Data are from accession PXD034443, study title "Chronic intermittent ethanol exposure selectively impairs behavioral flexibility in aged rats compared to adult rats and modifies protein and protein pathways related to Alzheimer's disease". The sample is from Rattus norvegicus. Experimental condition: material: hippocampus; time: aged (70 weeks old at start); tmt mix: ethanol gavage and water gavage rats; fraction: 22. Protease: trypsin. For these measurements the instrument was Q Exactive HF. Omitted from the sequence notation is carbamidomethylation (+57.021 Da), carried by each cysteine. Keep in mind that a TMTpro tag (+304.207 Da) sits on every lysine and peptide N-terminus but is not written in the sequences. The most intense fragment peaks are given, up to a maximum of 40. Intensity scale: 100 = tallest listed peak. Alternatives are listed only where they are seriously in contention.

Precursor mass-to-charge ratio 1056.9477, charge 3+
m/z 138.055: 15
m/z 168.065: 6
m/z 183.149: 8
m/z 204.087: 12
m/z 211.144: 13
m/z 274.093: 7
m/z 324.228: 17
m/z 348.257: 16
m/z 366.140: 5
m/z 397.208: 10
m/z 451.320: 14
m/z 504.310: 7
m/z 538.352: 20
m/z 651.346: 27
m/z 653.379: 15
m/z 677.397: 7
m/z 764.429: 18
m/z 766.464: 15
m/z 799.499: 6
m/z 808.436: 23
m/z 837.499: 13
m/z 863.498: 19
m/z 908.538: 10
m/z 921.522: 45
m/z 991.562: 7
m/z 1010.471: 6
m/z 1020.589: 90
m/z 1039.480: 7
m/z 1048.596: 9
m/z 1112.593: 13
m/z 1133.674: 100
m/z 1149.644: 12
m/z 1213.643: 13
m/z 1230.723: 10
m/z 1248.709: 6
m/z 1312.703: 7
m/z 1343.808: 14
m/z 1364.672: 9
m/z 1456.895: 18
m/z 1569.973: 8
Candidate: MLQMLVLPLIISSLVTGM[Oxidation]AALDSK (99%)
Modifications: oxidation on M18
Formula: C130[13C]14H252N28[15N]4O39S3
Monoisotopic mass: 3167.8233 Da
Precursor mass error: -0.6 ppm
Intensity explained: 74%
Protein match: Excitatory amino acid transporter 1 (Slc1a3, P24942)
Protein's organism: Rattus norvegicus
Measured neutral mass: 3167.821 Da
Peaks accounted for:
  183.149 internal LP-CO
  211.144 internal LP
  324.228 internal LPL
  451.320 y1
  538.352 y2
  653.379 y3
  677.397 b3
  766.464 y4
  808.436 b4
  837.499 y5
  908.538 y6
  921.522 b5
  1020.589 b6
  1048.596 y8-CH4SO
  1112.593 y8
  1133.674 b7
  1149.644 y9-CH4SO
  1213.643 y9
  1230.723 b8
  1248.709 y10-CH4SO
  1312.703 y10
  1343.808 b9
  1456.895 b10
  1569.973 b11